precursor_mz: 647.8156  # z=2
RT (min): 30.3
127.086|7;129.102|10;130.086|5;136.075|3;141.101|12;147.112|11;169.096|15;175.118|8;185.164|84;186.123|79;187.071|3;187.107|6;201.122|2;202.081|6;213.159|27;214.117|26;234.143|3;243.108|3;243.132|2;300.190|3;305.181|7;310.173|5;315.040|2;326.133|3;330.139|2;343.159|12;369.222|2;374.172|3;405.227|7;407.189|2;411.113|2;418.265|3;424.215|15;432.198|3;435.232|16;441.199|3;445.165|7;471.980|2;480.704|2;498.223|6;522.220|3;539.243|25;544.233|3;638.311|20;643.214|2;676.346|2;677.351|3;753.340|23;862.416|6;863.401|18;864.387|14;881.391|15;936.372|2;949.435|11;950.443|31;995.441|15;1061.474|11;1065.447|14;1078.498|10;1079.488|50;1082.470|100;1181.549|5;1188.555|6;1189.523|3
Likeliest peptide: LVSNQDVDNYK
Conf.: 99%
Chemical formula: C55H87N15O21 | Precursor mass error: -2.7 ppm | Matched intensity: 55% | Organism: Homo sapiens | Precursor neutral mass: 1293.617 Da | Order not shown by the fragments: none
Marked peaks:
129.102: y1-H2O
130.086: y1-NH3
136.075: Imm-Y
147.112: y1
169.096: internal-VS-H2O
185.164: a2
187.107: internal-VS
202.081: internal-SN
213.159: b2
243.108: internal-NQ
300.190: b3
310.173: y2
330.139: internal-SNQ
343.159: internal-QDV
407.189: y3-NH3
424.215: y3
432.198: y7-H2O^2
441.199: y7^2
445.165: internal-SNQD
498.223: y8^2
522.220: y4-NH3
539.243: y4
638.311: y5
753.340: y6
881.391: y7
995.441: y8
1065.447: y9-NH3
1082.470: y9
1181.549: y10

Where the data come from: The analysed material came from Homo sapiens. The peptide ions were fragmented by HCD.